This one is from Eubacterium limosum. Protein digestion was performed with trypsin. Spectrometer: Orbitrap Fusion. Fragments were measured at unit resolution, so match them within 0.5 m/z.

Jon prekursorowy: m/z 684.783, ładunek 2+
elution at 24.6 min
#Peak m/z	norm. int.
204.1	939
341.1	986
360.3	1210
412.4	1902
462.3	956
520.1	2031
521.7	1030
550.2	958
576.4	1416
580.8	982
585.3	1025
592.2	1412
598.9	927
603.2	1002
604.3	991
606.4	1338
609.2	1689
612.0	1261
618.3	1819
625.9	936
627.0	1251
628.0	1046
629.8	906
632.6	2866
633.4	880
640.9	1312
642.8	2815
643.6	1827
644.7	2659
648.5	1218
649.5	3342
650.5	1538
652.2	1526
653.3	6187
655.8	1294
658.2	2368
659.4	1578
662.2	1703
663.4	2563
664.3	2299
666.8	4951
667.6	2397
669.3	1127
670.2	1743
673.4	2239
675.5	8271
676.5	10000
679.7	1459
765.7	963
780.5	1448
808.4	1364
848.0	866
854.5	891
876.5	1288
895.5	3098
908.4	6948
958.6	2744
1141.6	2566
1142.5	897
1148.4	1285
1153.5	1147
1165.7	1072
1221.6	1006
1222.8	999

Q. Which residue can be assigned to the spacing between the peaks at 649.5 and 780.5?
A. Taking the difference yields 131.0, in agreement with methionine (M), residue mass 131.0.

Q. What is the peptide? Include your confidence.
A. INDMDMEC[+57.0215]GVGK, very high, 99%

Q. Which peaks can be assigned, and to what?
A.
mz,ion
204.1,y2
360.3,y4
649.5,y6
650.5,y6 iso1
675.5,precursor-H2O^2
780.5,y7
895.5,y8
1141.6,y10
1142.5,y10 iso1
1165.7,b10